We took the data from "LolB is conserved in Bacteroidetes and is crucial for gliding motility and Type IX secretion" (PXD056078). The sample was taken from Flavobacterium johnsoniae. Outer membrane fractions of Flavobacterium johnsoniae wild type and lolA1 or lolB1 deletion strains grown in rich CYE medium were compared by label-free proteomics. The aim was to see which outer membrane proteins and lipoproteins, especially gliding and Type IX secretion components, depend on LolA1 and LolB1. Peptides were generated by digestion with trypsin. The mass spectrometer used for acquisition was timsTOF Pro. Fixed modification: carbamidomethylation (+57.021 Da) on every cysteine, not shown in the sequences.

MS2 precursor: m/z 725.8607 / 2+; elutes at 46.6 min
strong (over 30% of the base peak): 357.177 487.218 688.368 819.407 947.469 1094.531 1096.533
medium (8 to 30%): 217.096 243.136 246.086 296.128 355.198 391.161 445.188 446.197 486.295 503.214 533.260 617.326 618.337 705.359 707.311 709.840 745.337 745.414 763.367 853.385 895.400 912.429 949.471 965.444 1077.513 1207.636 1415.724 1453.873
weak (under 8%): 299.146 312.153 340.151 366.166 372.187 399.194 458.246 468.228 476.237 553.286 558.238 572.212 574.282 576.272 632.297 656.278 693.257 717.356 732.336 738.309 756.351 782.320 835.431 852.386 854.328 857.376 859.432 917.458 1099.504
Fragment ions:
- 486.295: y4
- 617.326: y5 +M
- 688.368: y6 +A
- 819.407: y7 +M
- 947.469: y8 +Q
- 1094.531: y9 +F
- 1207.636: y10 +I
- 357.177: b3 +NEI
- 632.297: b5 +FQ
- 355.198: y3-H2O
- 1077.513: y9-NH3
- 340.151: b3-NH3
- 487.218: b4-NH3
- 745.337: b6-H2O
- 717.356: parent-NH3^2+
Rank 1: NEIFQMAMLEPK
Est. probability: 0.99
Modified residues: none
Calculated monoisotopic mass: 1449.6996 Da
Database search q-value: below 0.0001
Order taken from the database: N1-E2, L9-K12